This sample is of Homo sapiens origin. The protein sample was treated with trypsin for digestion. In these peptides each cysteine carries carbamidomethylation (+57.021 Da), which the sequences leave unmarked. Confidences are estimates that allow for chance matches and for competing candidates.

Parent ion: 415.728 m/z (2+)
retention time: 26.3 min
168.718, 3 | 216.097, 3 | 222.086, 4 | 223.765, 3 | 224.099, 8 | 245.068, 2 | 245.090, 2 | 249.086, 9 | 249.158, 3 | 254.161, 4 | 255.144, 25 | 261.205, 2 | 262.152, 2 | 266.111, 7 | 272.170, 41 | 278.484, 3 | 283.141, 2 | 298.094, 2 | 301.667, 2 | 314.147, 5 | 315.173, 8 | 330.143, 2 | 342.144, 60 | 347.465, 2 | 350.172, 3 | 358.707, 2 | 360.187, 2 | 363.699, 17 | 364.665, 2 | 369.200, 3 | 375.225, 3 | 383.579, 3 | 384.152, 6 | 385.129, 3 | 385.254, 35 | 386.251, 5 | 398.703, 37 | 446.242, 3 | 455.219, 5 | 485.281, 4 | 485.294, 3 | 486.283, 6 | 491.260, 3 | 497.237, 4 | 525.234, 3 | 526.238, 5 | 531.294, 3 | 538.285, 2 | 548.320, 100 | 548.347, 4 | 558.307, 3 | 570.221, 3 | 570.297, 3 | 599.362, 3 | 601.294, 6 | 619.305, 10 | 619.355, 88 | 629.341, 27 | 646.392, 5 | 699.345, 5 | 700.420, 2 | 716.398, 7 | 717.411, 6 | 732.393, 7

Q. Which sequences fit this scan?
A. NPAYIPR
How sure: 99%

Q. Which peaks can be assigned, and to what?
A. {"y2-H2O": 254.161, "a3": 255.144, "b3-NH3": 266.111, "y2": 272.170, "b3": 283.141, "y5-NH3²⁺": 301.667, "y6²⁺": 358.707, "y3": 385.254, "y4-NH3": 531.294, "y4": 548.320, "y5": 619.355, "y6": 716.398}

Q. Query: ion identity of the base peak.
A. The identity of the m/z 548.320 peak is y4: the last 4 residues (YIPR), charge 1+.

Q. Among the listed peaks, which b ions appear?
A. b3.